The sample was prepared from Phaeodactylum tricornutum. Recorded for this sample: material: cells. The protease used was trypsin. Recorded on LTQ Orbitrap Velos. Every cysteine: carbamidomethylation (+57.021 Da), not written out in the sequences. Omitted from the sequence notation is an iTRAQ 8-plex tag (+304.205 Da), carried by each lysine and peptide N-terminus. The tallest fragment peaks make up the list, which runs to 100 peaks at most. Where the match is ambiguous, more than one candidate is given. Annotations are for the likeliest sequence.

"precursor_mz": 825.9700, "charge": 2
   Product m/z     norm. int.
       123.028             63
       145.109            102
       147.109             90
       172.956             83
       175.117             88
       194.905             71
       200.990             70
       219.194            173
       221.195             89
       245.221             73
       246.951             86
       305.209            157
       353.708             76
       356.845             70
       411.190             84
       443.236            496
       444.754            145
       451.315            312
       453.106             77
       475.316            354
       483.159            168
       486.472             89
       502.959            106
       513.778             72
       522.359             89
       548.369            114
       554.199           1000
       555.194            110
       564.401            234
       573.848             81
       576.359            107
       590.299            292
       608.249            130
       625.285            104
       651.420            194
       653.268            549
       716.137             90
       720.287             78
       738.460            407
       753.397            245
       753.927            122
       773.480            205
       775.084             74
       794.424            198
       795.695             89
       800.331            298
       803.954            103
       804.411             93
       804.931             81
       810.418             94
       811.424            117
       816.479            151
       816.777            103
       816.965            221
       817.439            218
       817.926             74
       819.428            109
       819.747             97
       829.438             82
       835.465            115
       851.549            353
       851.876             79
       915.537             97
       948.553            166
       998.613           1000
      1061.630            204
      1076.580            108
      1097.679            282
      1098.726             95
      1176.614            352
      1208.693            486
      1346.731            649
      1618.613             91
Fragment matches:
mz,ion
175.117,y1 +R
443.236,y4 +PNG
590.299,y5 +F
816.479,y7 +IL
915.537,y8 +V
1176.614,y10 +TC
475.316,b2 +GI
576.359,b3 +T
835.465,b5 +CV
948.553,b6 +I
1061.630,b7 +L
1208.693,b8 +F
817.439,b5-H2O
548.369,a3
816.965,precursor-H2O^2
305.209,whole tag
Sequence: GITCVILFPNGR [0.99]
Modified residues: only the fixed ones
Molecular formula: C67[13C]7H123N20[15N]O19S
Theoretical neutral mass: 1649.9230 Da
Precursor error: +1.5 ppm
Share of listed intensity explained: 27%
Protein: Tryptophan synthase beta chain-like PALP domain-containing protein (PTTT1_LOCUS20347, A0A8J9X3H5)
Position in protein: 58-69
Protein's organism: Phaeodactylum tricornutum
Measured neutral mass: 1649.925 Da
Residues whose order the peaks leave open: G1-I2, P9-G11